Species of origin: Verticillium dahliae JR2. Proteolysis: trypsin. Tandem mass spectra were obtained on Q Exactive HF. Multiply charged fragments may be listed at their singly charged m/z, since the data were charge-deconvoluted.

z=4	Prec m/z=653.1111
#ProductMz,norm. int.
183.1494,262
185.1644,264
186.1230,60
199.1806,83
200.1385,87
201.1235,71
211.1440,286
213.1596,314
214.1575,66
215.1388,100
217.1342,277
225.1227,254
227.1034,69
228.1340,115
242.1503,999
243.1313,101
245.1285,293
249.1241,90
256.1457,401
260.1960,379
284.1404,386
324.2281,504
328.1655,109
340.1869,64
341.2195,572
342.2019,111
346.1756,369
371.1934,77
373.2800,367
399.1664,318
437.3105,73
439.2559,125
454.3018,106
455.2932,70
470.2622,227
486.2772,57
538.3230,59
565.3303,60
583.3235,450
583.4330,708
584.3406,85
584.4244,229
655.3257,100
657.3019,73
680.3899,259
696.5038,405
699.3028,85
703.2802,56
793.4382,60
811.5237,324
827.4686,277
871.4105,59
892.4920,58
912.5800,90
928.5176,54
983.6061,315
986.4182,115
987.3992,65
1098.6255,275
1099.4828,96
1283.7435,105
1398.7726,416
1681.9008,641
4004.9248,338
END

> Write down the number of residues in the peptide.
A total of 23 residues.

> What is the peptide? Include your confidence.
#1 LQVLEPFTPWDGKDATDLPILIK | 0.99

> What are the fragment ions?
* 183.15 = LP-CO internal
* 185.16 = VL-CO internal
* 186.12 = GK internal
* 200.14 = QV-CO internal
* 211.14 = LP internal
* 213.16 = VL internal
* 214.16 = a2
* 215.14 = LE-CO internal
* 217.13 = PF-CO internal
* 225.12 = b2-NH3
* 227.10 = EP internal
* 228.13 = QV internal
* 242.15 = b2
* 243.13 = LE internal
* 245.13 = PF internal
* 249.12 = FT internal
* 256.15 = PW-CO internal
* 260.20 = y2
* 284.14 = PW internal
* 324.23 = LPI internal
* 328.17 = PFT-H2O internal
* 340.19 = LEP internal
* 341.22 = b3
* 342.20 = VLE internal
* 346.18 = PFT internal
* 373.28 = y3
* 399.17 = PWD internal
* 437.31 = LPIL internal
* 439.26 = VLEP internal
* 454.30 = b4
* 470.26 = QVLE internal
* 565.33 = b5-H2O
* 680.39 = b6
* 696.50 = y6
* 699.30 = PWDGKD internal
* 811.52 = y7
* 827.47 = b7
* 912.58 = y8
* 928.52 = b8
* 983.61 = y9
* 1098.63 = y10
* 1283.74 = y12
* 1398.77 = y13
* 1681.90 = y15

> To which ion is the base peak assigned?
The ion at m/z 242.1503 is b2, corresponding to the first 2 residues (LQ), charge 1+.

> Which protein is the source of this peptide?
Aconitate hydratase, mitochondrial (VDGE_02332, A0A444RLH1), residues 573 to 595 (not unique: other genes encoding it, 1).

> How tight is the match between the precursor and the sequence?
The error is 0.0 ppm, given a calculated m/z of 653.1111.

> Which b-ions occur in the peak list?
b2, b3, b4, b6, b7 and b8.